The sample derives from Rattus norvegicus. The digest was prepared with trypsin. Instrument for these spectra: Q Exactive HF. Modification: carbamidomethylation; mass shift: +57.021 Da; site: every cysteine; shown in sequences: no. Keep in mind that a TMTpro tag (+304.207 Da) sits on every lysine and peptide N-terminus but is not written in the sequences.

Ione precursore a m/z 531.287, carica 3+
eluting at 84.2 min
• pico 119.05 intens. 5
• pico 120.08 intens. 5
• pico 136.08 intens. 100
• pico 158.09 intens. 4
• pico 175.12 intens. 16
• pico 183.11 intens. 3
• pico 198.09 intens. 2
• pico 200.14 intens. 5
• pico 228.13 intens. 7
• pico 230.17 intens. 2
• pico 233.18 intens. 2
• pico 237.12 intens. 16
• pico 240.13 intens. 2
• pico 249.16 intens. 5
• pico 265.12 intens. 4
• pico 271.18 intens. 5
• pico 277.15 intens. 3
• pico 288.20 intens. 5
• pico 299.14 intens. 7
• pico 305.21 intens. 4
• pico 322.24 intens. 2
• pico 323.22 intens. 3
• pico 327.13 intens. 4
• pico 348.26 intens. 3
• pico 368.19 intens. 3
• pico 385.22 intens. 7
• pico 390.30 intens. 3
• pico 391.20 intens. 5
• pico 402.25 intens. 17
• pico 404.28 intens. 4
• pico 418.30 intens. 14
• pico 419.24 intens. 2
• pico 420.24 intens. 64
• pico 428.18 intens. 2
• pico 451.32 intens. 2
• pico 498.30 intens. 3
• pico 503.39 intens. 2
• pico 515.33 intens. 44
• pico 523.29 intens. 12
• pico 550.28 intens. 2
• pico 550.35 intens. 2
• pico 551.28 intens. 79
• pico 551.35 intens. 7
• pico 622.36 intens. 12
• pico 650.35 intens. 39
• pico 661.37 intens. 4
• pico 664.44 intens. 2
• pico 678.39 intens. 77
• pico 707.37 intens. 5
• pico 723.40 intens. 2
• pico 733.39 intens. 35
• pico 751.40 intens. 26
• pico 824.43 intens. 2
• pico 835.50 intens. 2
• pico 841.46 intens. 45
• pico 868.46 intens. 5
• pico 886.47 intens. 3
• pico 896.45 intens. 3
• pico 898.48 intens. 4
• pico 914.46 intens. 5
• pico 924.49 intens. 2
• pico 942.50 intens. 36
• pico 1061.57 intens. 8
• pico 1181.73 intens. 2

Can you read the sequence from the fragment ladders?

The neutral mass is 1590.839 Da for the 3+ precursor at m/z 531.287.

y fragments, read from the C-terminus, starting with one water and one proton (19.018):
y1 175.12: +156.10 = R
y2 288.20: +113.08 = L/I
y3 402.25: +114.05 = N
y4 515.33: +113.08 = L/I
y5 678.39: +163.06 = Y
y6 841.46: +163.07 = Y
y7 942.50: +101.04 = T
Interval from the last y ion to the full peptide (MH+): 649.35 = a stretch of undetermined residues

b ions: N-terminus first, starting mass one proton (1.007):
b1 420.24: +419.23 = D with the terminal +304.21
b2 551.28: +131.04 = M
b3 650.35: +99.07 = V
b4 751.40: +101.05 = T
b5 914.46: +163.06 = Y

The matching sequence is DMVTYYLNLR, which has a calculated mass of 1590.840 Da. The steps do not tell L from I, so the letters chosen there are not shown by the ladders.

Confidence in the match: near certain
Ion assignments: 136.08: imm Y | 158.09: y_1-NH3 | 175.12: y_1 | 200.14: int LN-CO | 228.13: int LN | 237.12: int TY-CO | 249.16: int YL-CO | 265.12: int TY | 271.18: y_2-NH3 | 277.15: int YL | 288.20: y_2 | 299.14: int YY-CO | 305.21: whole tag | 327.13: int YY | 385.22: y_3-NH3 | 391.20: int YLN | 402.25: y_3 | 420.24: b_1 | 428.18: int TYY | 498.30: y_4-NH3 | 515.33: y_4 | 523.29: a_2 | 551.28: b_2 | 622.36: a_3 | 650.35: b_3 | 661.37: y_5-NH3 | 678.39: y_5 | 723.40: a_4 | 733.39: b_4-H2O | 751.40: b_4 | 824.43: y_6-NH3 | 841.46: y_6 | 886.47: a_5 | 896.45: b_5-H2O | 914.46: b_5 | 924.49: y_7-H2O | 942.50: y_7